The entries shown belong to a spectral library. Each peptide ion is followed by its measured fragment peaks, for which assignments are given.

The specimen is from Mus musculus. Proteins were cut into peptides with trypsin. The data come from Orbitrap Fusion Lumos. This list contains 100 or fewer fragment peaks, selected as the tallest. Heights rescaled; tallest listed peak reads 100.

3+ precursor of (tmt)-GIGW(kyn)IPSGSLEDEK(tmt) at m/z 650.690
102.055  10.98 imm. E
110.071  9.30
120.081  17.05
136.076  2.96
146.060  10.12
157.097  7.30 PS-CO internal
167.081  4.81 PS-H2O internal
174.055  10.86
185.092  7.34 PS internal
201.123  4.81 SL internal
213.086  3.67
224.103  9.20 PSG-H2O internal
227.066  4.64 ED-H2O internal
227.103  3.14
230.170  56.54 whole tag
241.082  3.40
242.113  7.22 PSG internal
243.134  4.38 LE internal
245.077  3.92 ED internal
247.196  5.37
248.103  3.07 GW(kyn) internal
248.181  4.81
259.092  3.94
273.212  8.65
287.191  3.17 b_1
301.150  3.14
311.135  14.23
313.243  6.90
327.165  2.98
329.146  10.05 PSGS internal
330.270  4.18
357.729  4.07
372.280  6.96 a_2
376.275  91.08 y_1
381.163  3.31
396.225  3.48
400.275  16.97 b_2
402.254  5.78
424.218  4.76
442.230  3.25 PSGSL internal
457.297  12.75 b_3
460.259  5.89
461.735  3.05
473.327  4.81
474.323  61.60
487.307  8.50 y_2-H2O
489.359  22.79
503.338  3.10
505.318  44.69 y_2
515.339  5.09
558.308  3.84
570.381  3.86
571.273  3.58 PSGSLE internal
579.224  2.97
586.806  4.41 y_9-H2O(2+)
595.808  13.12 y_9(2+)
602.337  3.39 y_3-H2O
603.318  4.57 y_3-NH3
603.679  3.04
609.846  12.22
610.358  4.27
612.680  3.32
614.812  3.27
615.332  3.56
616.332  3.69
618.028  5.56
618.357  17.35
620.345  43.97 y_3
624.035  3.47
632.358  5.82
632.396  3.13
636.427  5.52
641.845  6.57
646.369  3.18
647.371  100.00 b_4
686.299  2.92
686.358  5.53
690.399  3.88
710.285  3.52
731.376  8.36 y_4-H2O
732.461  35.05 a_5
749.387  54.42 y_4
759.452  3.35
760.455  77.82 b_5
802.461  4.49
818.492  3.14
862.471  15.54 y_5
902.465  4.07
926.536  4.38 b_7-H2O
944.537  3.27 b_7
949.503  10.48 y_6
988.514  3.15 y_7-H2O
1006.523  14.24 y_7
1070.584  4.77 b_9-H2O
1075.547  5.85 y_8-H2O
1088.593  3.94 b_9
1093.555  23.68 y_8
1103.543  2.99
1172.596  7.72 y_9-H2O
1190.608  24.04 y_9
P(correct): 90%

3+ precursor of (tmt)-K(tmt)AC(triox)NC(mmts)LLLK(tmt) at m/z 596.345
102.055  5.16
110.071  18.14
113.060  2.35
120.080  6.48
123.080  4.49
149.044  9.86
155.118  5.65
167.055  12.84
169.060  3.11
169.085  2.11
175.118  2.12
178.323  15.65
183.112  6.70
201.123  2.05
212.139  3.81
230.170  19.36 whole tag
238.082  4.62
239.094  3.63
240.134  3.45
241.081  2.27
243.133  2.74
248.180  2.60
256.092  6.61
280.220  5.38
284.160  2.11
294.217  12.27 b_1(2+)
299.061  2.61
312.155  8.50
315.738  9.36
319.192  2.44
323.171  38.82
329.736  25.63 b_2(2+)
333.191  6.62
333.692  10.04
336.059  4.40
341.181  6.62
344.213  5.14
350.756  7.10
351.166  9.19
351.257  100.00
354.069  2.98
359.028  9.25
364.246  11.04
365.181  2.33
367.124  3.82
369.176  10.05
376.275  29.88 y_1
390.211  14.05
390.713  17.68
398.757  3.23
405.233  14.95 b_3(2+)
407.270  6.17
408.187  3.01
418.994  10.30
420.768  2.47
421.268  51.46
434.203  5.36
439.744  2.13
443.280  3.27
447.255  3.02
448.257  9.28
452.213  3.78
461.752  2.83
462.198  2.68
462.254  42.70 b_4(2+)
470.224  4.33
474.770  4.23
475.003  32.86
480.209  6.63
483.312  4.19
489.359  30.37 y_2
493.013  13.27
496.256  4.43
496.764  6.48
498.218  6.69
504.267  17.79
504.768  29.42
510.761  2.04
514.242  3.52
519.273  2.53
522.755  9.31
528.314  4.00
529.317  4.62
532.329  9.02
536.753  10.28 b_5(2+)
563.073  5.16
569.019  6.09
570.784  12.55
572.102  2.23
602.443  30.15 y_3
665.374  3.43
666.376  3.89
715.527  18.10 y_4
797.551  2.69
800.409  3.56
864.523  10.88 y_5
899.476  3.54
961.542  2.04 y_6-NH3
978.565  8.65 y_6
1008.530  2.22
P(correct): 90%

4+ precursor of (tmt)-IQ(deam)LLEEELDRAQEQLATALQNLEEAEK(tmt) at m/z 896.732
101.071  6.31 imm. Q
102.055  9.53 imm. E
110.071  6.75
120.081  16.55
155.081  5.72 AT-H2O internal
157.133  4.72 LA-CO internal
173.092  4.43 AT internal
175.119  5.79
178.322  100.00
185.128  4.03 LA internal
197.128  6.75
201.123  8.25
225.123  4.00
227.066  4.61
227.102  4.04
228.134  6.75 NL internal
230.170  37.23 whole tag
240.098  4.00
241.082  9.23 EE-H2O internal
242.150  8.43 QL internal
243.108  6.24 QN internal
243.134  7.08 Q(deam)L internal
244.093  4.44
248.180  3.99
259.092  6.63 EE internal
339.166  6.10
343.254  7.95 b_1
356.108  5.37
356.193  5.97 LQN internal
376.275  66.75 y_1
376.292  5.26
472.296  10.87 b_2
487.308  5.97 y_2-H2O
489.360  7.43
505.318  32.76 y_2
576.355  40.43 y_3
585.379  14.43 b_3
587.426  4.52
629.404  8.63
680.701  10.32
687.387  5.67 y_4-H2O
698.465  11.24 b_4
702.937  11.66
705.398  33.40 y_4
711.377  4.07
719.943  5.00
725.473  4.72
735.409  5.95 b_10(2+)
738.062  5.18
738.965  3.95
739.468  7.78
759.479  5.59
770.928  6.12 b_11(2+)
771.425  10.00 b_11(2+) 13C
780.444  4.27
781.393  3.96
795.002  4.42
796.014  4.51
814.616  4.10
816.430  5.36 y_5-H2O
823.505  4.66
827.508  6.45 b_5
832.989  8.09
834.440  33.50 y_5
834.954  13.88 b_12(2+)
837.527  5.87
859.084  4.70
860.404  4.57
882.958  6.42
885.842  4.15
899.476  28.17 b_13(2+)
917.831  8.01
933.898  4.18
947.522  13.53 y_6
950.008  5.40 y_15-NH3(2+)
955.497  4.78
956.549  4.68 b_6
963.504  33.57 b_14(2+)
964.005  58.94 b_14(2+) 13C
1006.553  6.27
1020.044  13.72 b_15(2+)
1020.547  28.91 b_15(2+) 13C
1044.537  5.99 y_7-NH3
1048.067  4.77
1055.563  15.06 b_16(2+)
1056.066  29.08 b_16(2+) 13C
1061.567  12.90 y_7
1084.578  11.61
1097.584  17.20 b_17-NH3(2+)
1106.087  14.18 b_17(2+)
1106.589  23.07 b_17(2+) 13C
1120.598  5.43
1128.620  4.39
1132.599  5.61 b_18-H2O(2+)
1133.103  19.51 b_18-NH3(2+)
1142.109  22.73
1189.630  5.20 y_8
1198.654  12.35
1262.165  4.50
1314.706  7.18
P(correct): 99%

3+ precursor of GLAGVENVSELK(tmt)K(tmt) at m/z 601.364
102.055  6.62 imm. E
143.118  12.23 a_2
171.113  9.31 b_2
173.149  2.34
178.324  4.30
188.159  2.14
196.108  2.32
197.128  2.96
201.087  3.03
225.159  1.97
228.134  3.09 AGV internal
230.170  36.57 whole tag
241.082  2.32
242.150  3.05 b_3
248.180  2.21
290.668  2.19
296.197  2.14
299.171  3.87 b_4
313.244  2.47
317.202  4.25
330.270  2.20
366.198  4.48
367.270  3.33 y_2(2+)
370.245  4.50
376.275  18.74 y_1
393.203  2.91
423.812  5.43 y_3(2+)
445.297  2.25
446.244  8.38
452.240  6.47
466.237  13.59
473.292  2.72
483.276  5.97
488.334  5.60 y_4(2+)
489.359  5.49
501.287  12.77
501.774  4.11
514.319  2.49
515.772  9.87
528.826  2.31
531.348  2.93
531.849  40.07 y_5(2+)
537.293  4.15
542.784  3.44
549.642  9.93
549.976  25.20
551.290  10.14
558.974  11.10
559.308  19.60
568.668  2.31
571.340  2.49
572.985  2.20
573.320  13.09
575.287  3.88
581.384  14.00 y_6(2+)
581.981  13.07
582.315  41.41
586.324  6.95
586.659  28.41
591.656  21.16
591.990  100.00
595.319  2.16
615.811  9.76
618.401  2.10
638.405  27.33 y_7(2+)
643.361  2.15
645.377  2.46
645.832  2.54
659.329  4.06
667.841  2.69
668.342  4.73
678.861  3.89
693.921  8.03 y_8-H2O(2+)
702.927  47.22 y_8(2+)
714.362  5.81
714.399  2.15
733.534  2.28 y_2
743.424  2.48
745.395  2.37
745.898  2.57
752.461  6.87 y_9(2+)
759.394  2.65
761.398  2.66
771.419  2.18
780.971  24.13 y_10(2+)
785.398  8.21
793.906  3.82
800.416  3.05
807.916  1.98
808.418  8.39
816.490  11.89 y_11(2+)
822.416  8.19
823.921  7.24
907.471  3.55
914.441  12.36
1013.509  2.14
1062.692  4.42 y_5
1247.718  3.00
1334.674  3.54
1335.674  6.36
P(correct): 99%

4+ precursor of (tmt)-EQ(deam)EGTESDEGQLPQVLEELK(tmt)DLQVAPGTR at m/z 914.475
101.071  4.37 imm. Q
102.055  11.94 imm. E
110.071  5.65
115.086  3.80
120.081  13.29
136.076  3.54
138.055  10.11
168.065  4.61
169.061  4.56
175.119  6.32 y_1
178.324  36.63
185.055  3.44 SD-H2O internal
186.087  9.74 GQ internal
198.123  4.53 PQ-CO internal
199.071  5.15 ES-H2O internal
201.087  4.20
203.066  6.44 SD internal
204.086  7.65
212.103  3.56
213.086  4.84
217.081  6.23 ES internal
226.118  27.03 PQ internal
227.066  4.91 DE-H2O internal
227.102  4.96
228.134  3.83 QV internal
230.170  35.42 whole tag
240.098  3.39
241.082  9.12 Q(deam)E-H2O internal
243.134  3.39 LE internal
245.077  12.87 DE internal
248.180  5.80
258.108  4.28
259.092  6.37 Q(deam)E internal
290.087  3.73
297.119  4.48
314.099  4.22 ESD-H2O internal
325.187  14.59 PQV internal
332.109  7.49 ESD internal
359.212  6.05 b_1
365.183  3.49
376.275  22.36
379.182  5.98
413.214  11.03 y_4-NH3
430.241  19.11 y_4
438.270  3.68 LPQV internal
443.703  10.61
488.255  10.09 b_2
489.360  4.22
501.278  12.04 y_5
523.344  4.36
544.732  5.15
600.346  8.82 y_6
617.298  13.86 b_3
674.320  12.42 b_4
708.074  4.34 y_17(3+)
713.933  6.40 y_11(2+)
728.406  11.73 y_7
747.372  4.72 a_5
757.357  12.01 b_5-H2O
767.342  6.22
775.367  24.79 b_5
778.454  9.45 y_12(2+)
826.474  3.37
841.488  23.46 y_8
842.975  14.86 y_13(2+)
876.415  6.80 a_6
886.399  4.80 b_6-H2O
899.517  22.40 y_14(2+)
904.409  36.37 b_6
949.051  19.33 y_15(2+)
956.515  9.51 y_9
957.531  4.51
973.430  6.11 b_7-H2O
991.441  11.81 b_7
1005.069  6.33
1013.081  5.92 y_16(2+)
1013.581  8.67 y_16(2+) 13C
1028.070  4.85
1053.098  5.54 y_17-NH3(2+)
1061.101  4.05
1061.607  100.00 y_17(2+)
1088.458  4.69 b_8-H2O
1106.468  36.34 b_8
1118.150  11.82 y_18(2+)
1142.621  4.55
1166.698  3.91
1207.516  3.79 a_9
1211.189  7.34
1235.511  11.05 b_9
1281.724  9.52
1292.530  12.26 b_10
1309.556  5.08
1313.775  4.75 y_10
1392.593  5.99 a_11
1394.806  3.86
1420.591  23.19 b_11
1522.869  3.86
1533.673  8.30 b_12
1621.933  3.51
1968.085  5.00
P(correct): 99%